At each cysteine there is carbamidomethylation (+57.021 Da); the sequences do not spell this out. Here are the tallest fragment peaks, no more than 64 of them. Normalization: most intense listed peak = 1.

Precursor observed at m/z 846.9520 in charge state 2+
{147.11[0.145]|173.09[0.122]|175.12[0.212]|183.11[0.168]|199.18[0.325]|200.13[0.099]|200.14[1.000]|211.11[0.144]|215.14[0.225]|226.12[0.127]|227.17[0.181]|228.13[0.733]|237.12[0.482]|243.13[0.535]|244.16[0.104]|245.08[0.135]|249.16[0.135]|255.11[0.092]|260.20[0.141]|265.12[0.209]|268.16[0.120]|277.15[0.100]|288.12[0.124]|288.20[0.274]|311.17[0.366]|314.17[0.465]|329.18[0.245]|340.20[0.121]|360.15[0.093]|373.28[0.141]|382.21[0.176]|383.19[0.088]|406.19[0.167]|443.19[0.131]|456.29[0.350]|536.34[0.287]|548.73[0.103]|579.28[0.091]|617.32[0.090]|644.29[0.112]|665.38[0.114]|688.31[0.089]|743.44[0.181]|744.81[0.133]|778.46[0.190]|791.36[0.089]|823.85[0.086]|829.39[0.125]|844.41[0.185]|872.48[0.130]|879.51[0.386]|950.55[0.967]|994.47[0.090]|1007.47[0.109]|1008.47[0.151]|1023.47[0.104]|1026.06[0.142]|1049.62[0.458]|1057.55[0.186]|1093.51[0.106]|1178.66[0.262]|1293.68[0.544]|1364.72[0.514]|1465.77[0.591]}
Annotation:
- y1, 147.11
- y2, 260.20
- y3, 373.28
- y4, 536.34
- y5, 665.38
- y6, 778.46
- y7, 879.51
- y8, 950.55
- y9, 1049.62
- y10, 1178.66
- y11, 1293.68
- y12, 1364.72
- y13, 1465.77
- b2, 228.13
- b3, 329.18
- b6, 644.29
- b2-NH3, 211.11
- b3-H2O, 311.17
- b4-H2O, 382.21
- b4-NH3, 383.19
- a2, 200.14
- int(TA), 173.09
- int(LL-CO), 199.18
- int(LT), 215.14
- int(LL), 227.17
- int(LE), 243.13
- int(DE), 245.08
- int(YL-CO), 249.16
- int(YL), 277.15
- int(TAD), 288.12
- int(LEY), 406.19
Proposed sequence: NLTADEVATLEYLLK [0.99]
Calculated monoisotopic mass: 1691.8982 Da; Precursor error: -5.1 ppm; Explained intensity: 65%; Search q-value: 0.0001; Precursor neutral mass: 1691.889 Da; Order not shown by the fragments: N1-L2

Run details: Cleavage enzyme: trypsin. Fragmentation was carried out by HCD, with Orbitrap Fusion Lumos as the instrument.